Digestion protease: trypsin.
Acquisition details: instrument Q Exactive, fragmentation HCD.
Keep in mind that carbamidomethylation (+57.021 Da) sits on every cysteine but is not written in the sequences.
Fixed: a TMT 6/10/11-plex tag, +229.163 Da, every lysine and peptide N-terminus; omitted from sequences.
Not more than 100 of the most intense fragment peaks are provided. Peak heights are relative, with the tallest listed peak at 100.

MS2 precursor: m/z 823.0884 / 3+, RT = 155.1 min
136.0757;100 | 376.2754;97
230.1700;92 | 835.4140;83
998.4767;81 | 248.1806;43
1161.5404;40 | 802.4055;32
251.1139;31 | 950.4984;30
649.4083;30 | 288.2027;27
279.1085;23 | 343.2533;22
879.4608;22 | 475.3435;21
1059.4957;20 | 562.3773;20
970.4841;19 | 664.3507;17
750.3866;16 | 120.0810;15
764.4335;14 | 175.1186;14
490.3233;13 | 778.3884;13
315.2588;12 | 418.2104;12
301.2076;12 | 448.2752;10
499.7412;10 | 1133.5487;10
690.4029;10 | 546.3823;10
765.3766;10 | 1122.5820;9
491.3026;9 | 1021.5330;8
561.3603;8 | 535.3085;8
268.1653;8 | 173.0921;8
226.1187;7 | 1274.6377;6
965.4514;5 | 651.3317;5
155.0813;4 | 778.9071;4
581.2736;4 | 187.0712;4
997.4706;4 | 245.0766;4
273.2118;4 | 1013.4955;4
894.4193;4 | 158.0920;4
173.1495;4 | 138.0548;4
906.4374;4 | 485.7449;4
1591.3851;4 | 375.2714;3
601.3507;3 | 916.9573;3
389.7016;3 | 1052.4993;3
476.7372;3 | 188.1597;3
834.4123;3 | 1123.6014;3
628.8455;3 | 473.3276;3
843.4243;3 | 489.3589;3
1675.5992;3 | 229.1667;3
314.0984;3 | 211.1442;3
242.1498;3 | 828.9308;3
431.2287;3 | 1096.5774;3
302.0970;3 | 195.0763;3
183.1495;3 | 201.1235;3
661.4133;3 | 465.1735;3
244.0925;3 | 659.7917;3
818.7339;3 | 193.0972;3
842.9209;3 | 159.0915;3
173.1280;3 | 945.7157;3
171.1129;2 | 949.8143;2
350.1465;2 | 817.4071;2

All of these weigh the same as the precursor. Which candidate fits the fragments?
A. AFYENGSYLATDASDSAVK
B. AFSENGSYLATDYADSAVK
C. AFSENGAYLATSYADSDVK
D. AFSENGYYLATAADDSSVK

D, i.e. AFSENGYYLATAADDSSVK. Matched b and y ions: 11 for A, 9 for B, 9 for C and 17 for D.

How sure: very strong
Peak identities:
| m/z | ion |
|---|---|
| 376.2754 | y1+ |
| 475.3435 | y2+ |
| 562.3773 | y3+ |
| 649.4083 | y4+ |
| 764.4335 | y5+ |
| 879.4608 | y6+ |
| 950.4984 | y7+ |
| 1021.5330 | y8+ |
| 1122.5820 | y9+ |
| 301.2076 | b1+ |
| 448.2752 | b2+ |
| 535.3085 | b3+ |
| 664.3507 | b4+ |
| 778.3884 | b5+ |
| 835.4140 | b6+ |
| 998.4767 | b7+ |
| 1161.5404 | b8+ |
| 431.2287 | y6-H2O++ |
| 273.2118 | a1+ |
| 970.4841 | a7+ |
| 1133.5487 | a8+ |
| 817.4071 | precursor-NH3+++ |
| 155.0813 | internal-AT-H2O |
| 173.0921 | internal-AT |
| 187.0712 | internal-AD |
| 244.0925 | internal-EN |
| 302.0970 | internal-ADD |
| 120.0810 | Imm-F |
| 136.0757 | Imm-Y |
| 230.1700 | whole tag |